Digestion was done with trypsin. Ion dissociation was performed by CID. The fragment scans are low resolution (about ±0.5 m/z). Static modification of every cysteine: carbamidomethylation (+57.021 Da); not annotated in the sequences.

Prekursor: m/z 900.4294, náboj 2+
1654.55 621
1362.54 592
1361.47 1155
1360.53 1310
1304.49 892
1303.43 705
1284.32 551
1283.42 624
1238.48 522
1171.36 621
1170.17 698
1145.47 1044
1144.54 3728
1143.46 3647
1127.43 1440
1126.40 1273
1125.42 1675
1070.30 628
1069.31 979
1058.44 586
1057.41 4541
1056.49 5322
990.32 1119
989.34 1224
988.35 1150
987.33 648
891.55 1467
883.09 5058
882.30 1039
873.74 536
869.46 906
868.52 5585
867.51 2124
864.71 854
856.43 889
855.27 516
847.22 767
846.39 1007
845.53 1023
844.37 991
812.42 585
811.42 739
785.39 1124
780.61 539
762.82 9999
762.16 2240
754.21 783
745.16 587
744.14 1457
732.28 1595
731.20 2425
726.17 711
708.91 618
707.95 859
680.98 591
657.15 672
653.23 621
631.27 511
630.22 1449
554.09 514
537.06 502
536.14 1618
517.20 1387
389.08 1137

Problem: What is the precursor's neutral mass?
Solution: Mass (neutral) 1798.844 Da, computed as (m/z − 1.00728) × 2.

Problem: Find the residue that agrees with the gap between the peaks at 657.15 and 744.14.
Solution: Taking the difference yields 86.99, in agreement with serine (S), residue mass 87.03.

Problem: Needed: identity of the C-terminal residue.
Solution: Lysine, symbol K.

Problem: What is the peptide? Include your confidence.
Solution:
1. FEYGCSPDLTIEQLK, 0.99

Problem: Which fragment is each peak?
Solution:
517.20,y4
630.22,y5
731.20,y6
844.37,y7
1056.49,y9
1143.46,y10
1303.43,y11
1360.53,y12
680.98,y12++
762.82,y13++
657.15,b5
744.14,b6
1069.31,b9
1283.42,b11
1125.42,y10-H2O
726.17,b6-H2O
891.55,p-H2O++
631.27,y5 isotope
745.16,b6 isotope
1057.41,y9 isotope
1070.30,b9 isotope
1126.40,y10-H2O isotope
1284.32,b11 isotope
1361.47,y12 isotope